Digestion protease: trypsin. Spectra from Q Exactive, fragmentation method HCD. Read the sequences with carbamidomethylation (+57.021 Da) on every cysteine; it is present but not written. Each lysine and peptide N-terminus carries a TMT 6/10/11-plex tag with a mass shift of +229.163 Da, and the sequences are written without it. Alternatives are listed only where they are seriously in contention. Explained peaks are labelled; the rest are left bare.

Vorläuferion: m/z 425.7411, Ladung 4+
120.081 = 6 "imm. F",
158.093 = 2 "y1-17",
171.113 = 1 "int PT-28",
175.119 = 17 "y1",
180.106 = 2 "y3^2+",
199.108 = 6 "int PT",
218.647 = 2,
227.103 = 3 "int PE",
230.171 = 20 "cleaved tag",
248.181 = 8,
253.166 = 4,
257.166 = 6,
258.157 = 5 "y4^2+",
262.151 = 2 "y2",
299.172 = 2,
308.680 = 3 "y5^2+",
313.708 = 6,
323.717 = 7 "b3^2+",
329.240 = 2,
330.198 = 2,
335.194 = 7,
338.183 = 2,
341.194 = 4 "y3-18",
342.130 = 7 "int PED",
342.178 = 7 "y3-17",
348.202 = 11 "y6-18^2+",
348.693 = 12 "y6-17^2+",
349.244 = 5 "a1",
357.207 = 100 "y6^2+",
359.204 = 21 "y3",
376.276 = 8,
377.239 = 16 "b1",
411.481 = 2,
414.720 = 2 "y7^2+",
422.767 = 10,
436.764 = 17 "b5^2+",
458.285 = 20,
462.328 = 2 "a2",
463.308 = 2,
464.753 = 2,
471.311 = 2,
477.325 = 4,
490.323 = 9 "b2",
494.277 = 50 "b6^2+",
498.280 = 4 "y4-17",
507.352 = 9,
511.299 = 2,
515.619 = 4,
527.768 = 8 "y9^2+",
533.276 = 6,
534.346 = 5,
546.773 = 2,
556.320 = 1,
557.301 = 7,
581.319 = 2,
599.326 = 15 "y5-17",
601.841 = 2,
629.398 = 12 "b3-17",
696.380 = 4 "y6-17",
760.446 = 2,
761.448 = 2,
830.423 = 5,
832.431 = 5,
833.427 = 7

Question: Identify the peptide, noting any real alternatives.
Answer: FLRPEDPTRPSR
Match probability: 99%

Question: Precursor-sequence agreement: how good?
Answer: That is an error of -0.9 ppm, since the calculated m/z is 425.7415.

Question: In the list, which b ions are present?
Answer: b1, b2, b3, b5 and b6.

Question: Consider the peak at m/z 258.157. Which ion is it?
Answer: m/z 258.157 represents y4^2+, namely the last 4 residues (RPSR), charge 2+.